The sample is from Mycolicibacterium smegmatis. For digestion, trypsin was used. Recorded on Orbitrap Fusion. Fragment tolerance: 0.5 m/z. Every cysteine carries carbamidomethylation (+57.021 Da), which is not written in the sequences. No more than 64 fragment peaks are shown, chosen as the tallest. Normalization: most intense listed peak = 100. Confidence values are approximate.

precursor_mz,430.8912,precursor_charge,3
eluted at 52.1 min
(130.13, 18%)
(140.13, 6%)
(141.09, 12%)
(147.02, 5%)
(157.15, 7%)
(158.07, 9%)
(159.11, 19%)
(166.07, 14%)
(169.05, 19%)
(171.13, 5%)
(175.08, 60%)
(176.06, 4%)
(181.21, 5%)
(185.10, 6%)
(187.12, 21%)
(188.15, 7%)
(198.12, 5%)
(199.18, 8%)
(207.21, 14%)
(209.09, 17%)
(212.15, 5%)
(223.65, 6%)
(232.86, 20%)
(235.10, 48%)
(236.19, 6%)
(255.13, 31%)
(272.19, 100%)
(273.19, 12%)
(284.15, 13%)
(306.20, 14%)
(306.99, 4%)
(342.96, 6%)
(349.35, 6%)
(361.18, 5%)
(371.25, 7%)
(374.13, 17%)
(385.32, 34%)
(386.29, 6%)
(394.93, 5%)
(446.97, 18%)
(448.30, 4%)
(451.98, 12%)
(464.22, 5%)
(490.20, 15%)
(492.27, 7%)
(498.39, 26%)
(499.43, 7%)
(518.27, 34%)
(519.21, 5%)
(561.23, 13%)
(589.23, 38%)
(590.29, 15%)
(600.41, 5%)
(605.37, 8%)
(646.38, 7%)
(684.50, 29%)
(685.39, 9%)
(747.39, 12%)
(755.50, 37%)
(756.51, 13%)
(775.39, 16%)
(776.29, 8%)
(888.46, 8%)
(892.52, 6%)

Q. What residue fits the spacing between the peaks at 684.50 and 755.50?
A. The two peaks differ by 71.00; this matches alanine (A), residue mass 71.04.

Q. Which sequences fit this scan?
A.
- EGDPHAWLIPR (almost certain)

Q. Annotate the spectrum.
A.
ion	m/z
y1-H2O	157.15
y1-NH3	158.07
imm(W)	159.11
b2-H2O	169.05
y1	175.08
b2	187.12
y2	272.19
b3-H2O	284.15
y5 2+	342.96
y3	385.32
y3 13C	386.29
y7 2+	446.97
y4	498.39
y4 13C	499.43
b5-H2O	518.27
b5-H2O 13C	519.21
b6-H2O	589.23
b6-H2O 13C	590.29
y5	684.50
y5 13C	685.39
y6	755.50
y6 13C	756.51
b7-H2O	775.39
b7-H2O 13C	776.29
b8-H2O	888.46
y7	892.52

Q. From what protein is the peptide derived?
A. Iron-containing redox enzyme family protein (MSMEG_1773, A0QTA7), residues 153 to 163; number of other genes with the same peptide: 1.

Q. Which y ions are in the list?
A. y1, y2, y3, y4, y5, y6 and y7.